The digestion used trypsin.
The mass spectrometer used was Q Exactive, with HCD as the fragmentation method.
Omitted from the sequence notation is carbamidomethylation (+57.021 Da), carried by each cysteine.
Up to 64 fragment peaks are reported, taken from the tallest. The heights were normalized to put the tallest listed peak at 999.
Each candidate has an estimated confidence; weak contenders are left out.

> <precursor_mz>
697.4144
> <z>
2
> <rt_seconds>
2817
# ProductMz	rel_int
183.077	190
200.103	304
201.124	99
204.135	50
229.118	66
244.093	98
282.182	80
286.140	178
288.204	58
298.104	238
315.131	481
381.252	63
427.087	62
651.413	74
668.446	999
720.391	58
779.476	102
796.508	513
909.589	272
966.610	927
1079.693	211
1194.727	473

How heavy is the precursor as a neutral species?
It comes to 1392.814 Da, via (m/z − 1.00728) × 2.

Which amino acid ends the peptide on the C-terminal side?
R = arginine.

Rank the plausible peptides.
1) AQDLGIQPLAVIR (secure, 99%)

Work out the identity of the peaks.
288.20: y2 | 668.45: y6 | 796.51: y7 | 909.59: y8 | 966.61: y9 | 1079.69: y10 | 1194.73: y11 | 200.10: b2 | 315.13: b3 | 651.41: y6-NH3 | 779.48: y7-NH3 | 183.08: b2-NH3 | 298.10: b3-NH3 | 201.12: int(DL-CO) | 229.12: int(DL) | 244.09: int(QD) | 282.18: int(PLA) | 286.14: int(DLG) | 381.25: int(PLAV)

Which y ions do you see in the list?
y2, y6, y7, y8, y9, y10 and y11.

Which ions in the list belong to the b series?
b2 and b3.

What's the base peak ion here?
m/z 668.446 is due to y6, that is, the last 6 residues (PLAVIR), charge 1+.

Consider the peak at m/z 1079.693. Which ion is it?
The signal at m/z 1079.693 corresponds to y10, namely the last 10 residues (LGIQPLAVIR), charge 1+.